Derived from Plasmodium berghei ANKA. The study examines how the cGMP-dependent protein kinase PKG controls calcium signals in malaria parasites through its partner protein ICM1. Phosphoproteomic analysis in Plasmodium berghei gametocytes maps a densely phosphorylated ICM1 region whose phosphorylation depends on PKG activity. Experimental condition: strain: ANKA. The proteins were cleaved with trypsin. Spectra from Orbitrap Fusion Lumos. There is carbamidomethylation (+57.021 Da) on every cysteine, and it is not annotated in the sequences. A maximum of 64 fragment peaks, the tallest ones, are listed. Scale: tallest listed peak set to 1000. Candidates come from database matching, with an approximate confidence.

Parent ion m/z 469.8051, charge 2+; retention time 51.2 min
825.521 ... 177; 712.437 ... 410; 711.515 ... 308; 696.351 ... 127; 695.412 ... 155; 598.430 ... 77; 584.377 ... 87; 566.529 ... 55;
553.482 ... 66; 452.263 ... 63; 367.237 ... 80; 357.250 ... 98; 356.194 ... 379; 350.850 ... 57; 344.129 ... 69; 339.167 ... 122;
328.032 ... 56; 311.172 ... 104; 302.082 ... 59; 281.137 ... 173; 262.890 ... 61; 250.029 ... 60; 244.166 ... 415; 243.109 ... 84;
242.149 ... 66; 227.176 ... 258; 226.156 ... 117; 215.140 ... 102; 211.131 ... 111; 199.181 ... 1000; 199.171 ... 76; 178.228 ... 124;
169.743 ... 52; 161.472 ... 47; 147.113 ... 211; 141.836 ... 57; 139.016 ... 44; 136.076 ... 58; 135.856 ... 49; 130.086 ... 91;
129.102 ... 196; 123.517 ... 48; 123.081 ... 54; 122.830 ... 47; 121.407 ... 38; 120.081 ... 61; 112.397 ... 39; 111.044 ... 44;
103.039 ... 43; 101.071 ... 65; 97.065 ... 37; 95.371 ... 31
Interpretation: IIQNILPK
Confidence: 75%
Runners-up: ILQNIIPK (confidence 20%)
I/L variants: identical fragment masses.
Annotation, taking the likeliest candidate: y1 (147.113), y2 (244.166), y3 (357.250), y5 (584.377), y6 (712.437), y7 (825.521), b2 (227.176), y1-18 (129.102), y1-17 (130.086), y2-18 (226.156), y6-17 (695.412), a2 (199.181), internal IQ (242.149), internal QN (243.109), internal IQN (356.194), imm Q (101.071)